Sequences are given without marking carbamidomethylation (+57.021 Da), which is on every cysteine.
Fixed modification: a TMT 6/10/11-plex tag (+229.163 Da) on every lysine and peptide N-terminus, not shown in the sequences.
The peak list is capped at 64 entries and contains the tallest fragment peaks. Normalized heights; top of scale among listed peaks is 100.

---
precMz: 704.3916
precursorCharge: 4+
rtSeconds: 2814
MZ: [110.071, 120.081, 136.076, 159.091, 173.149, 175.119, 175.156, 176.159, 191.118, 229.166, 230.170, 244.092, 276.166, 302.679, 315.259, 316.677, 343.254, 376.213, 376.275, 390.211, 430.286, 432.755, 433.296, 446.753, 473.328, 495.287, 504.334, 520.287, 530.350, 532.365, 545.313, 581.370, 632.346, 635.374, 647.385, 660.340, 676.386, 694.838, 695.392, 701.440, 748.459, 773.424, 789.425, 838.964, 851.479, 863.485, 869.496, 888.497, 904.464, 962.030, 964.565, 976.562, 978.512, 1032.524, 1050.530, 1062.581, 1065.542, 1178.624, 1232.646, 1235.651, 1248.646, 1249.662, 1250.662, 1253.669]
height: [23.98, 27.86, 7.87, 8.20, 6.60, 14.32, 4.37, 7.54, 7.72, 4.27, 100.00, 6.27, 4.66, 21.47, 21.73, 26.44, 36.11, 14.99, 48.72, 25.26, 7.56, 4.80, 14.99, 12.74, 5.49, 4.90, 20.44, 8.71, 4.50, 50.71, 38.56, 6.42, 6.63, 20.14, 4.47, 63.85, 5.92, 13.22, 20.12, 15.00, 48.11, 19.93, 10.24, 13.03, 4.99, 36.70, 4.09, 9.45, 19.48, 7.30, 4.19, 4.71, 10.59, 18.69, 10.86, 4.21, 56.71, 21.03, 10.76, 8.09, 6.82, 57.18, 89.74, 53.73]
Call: AHGHFLFVVGEDDKNLNSK, 0.99
Modified residues: only the fixed ones; Calculated monoisotopic mass: 2813.5433 Da; Mass error: -2.1 ppm; Cleavages seen: 9 of 18; Source protein: Bile acid-CoA:amino acid N-acyltransferase (Baat, Q91X34); Position in protein: 316-334; Taxon: Mus musculus; Order not fixed by the main ion series: A1-G3, G10-D13, K14-S18
What each peak is:
110.071 H immonium
120.081 F immonium
230.170 tag ion
316.677 b4++
376.275 y1
390.211 b5++
446.753 b6++
495.287 b3
520.287 b7++
581.370 y6++
632.346 b4
789.425 y10++
838.964 y11++
888.497 y12++
962.030 y13++
Probably mixed in: ISDDLMQK (2+, m/z 704.40): b2 430.286, y2 504.334, b3 545.313, y3 635.374, b4 660.340, y4 748.459, b5 773.424, y5 863.485, b6 904.464, y6 978.512, b7 1032.524, y7 1065.542

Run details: The sample originates from Mus musculus. Sample details: strain: C57BL/6N; sex: male and female mixed in TMT set. Digestion enzyme: trypsin. The spectra come from Orbitrap Exploris 240, and fragmentation was by HCD.